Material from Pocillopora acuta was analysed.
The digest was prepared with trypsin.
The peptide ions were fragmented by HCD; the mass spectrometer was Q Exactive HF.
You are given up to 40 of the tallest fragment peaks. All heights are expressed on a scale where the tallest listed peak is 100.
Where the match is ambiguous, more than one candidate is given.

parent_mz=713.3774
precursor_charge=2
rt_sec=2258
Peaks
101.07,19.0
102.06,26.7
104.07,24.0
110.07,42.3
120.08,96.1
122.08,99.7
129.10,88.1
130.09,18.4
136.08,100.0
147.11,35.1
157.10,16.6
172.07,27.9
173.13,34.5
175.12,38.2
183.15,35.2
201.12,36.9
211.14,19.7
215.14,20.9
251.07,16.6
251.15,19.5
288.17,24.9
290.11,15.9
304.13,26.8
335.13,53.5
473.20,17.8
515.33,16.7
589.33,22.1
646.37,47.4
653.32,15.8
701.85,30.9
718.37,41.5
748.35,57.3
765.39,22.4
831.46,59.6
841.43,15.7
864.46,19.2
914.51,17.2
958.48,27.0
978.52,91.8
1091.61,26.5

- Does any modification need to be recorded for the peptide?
  Yes, specifically oxidation on P11.

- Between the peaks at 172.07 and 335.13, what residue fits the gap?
  The two peaks differ by 163.06; this matches tyrosine (Y), residue mass 163.06.

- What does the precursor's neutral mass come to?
  Applying (m/z − 1.00728) × 2 yields 1424.740 Da.

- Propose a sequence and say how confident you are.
  GNYLFIETSLP[Oxidation]R (prob. 90%)

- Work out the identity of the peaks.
  y1 +R (175.12), y2 +P[Oxidation] (288.17), y5 +TSL (589.33), y6 +E (718.37), y7 +I (831.46), y8 +F (978.52), y9 +L (1091.61), b2 +GN (172.07), b3 +Y (335.13), imm(E) (102.06), imm(F) (120.08), imm(Y) (136.08)

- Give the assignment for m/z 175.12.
  At m/z 175.12 the ion is y1, which denotes the last residue (R), charge 1+.